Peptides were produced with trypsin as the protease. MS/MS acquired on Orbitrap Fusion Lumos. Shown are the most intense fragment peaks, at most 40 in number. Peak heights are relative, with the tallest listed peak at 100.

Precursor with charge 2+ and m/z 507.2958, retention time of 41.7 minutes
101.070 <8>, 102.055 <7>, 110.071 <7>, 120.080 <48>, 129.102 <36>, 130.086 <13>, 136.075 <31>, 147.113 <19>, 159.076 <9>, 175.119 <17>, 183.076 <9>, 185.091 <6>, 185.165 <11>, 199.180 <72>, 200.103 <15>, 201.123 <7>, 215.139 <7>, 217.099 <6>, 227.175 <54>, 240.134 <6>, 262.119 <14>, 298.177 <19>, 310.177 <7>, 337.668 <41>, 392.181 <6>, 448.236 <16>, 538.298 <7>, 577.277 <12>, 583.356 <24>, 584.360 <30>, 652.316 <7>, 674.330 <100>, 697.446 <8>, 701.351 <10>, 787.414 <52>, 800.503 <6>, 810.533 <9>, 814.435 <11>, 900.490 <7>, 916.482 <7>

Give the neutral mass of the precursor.
In daltons, 1012.577, from (m/z − 1.00728) × 2.

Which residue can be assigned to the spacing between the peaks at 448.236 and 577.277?
Observed difference: 129.041. Matching residue: glutamate (E). Residue mass: 129.043.

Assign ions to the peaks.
[(674.330, "y6"), (199.180, "a2"), (227.175, "b2"), (787.414, "y7"), (337.668, "y6++"), (175.119, "y1"), (448.236, "y4"), (577.277, "y5"), (102.055, "immonium E"), (900.490, "y8")]

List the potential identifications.
IILPEMAAR
Match confidence: high

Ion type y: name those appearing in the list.
y1, y4, y5, y6, y7 and y8.

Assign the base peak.
What appears at m/z 674.330 is y6, namely the last 6 residues (PEMAAR), charge 1+.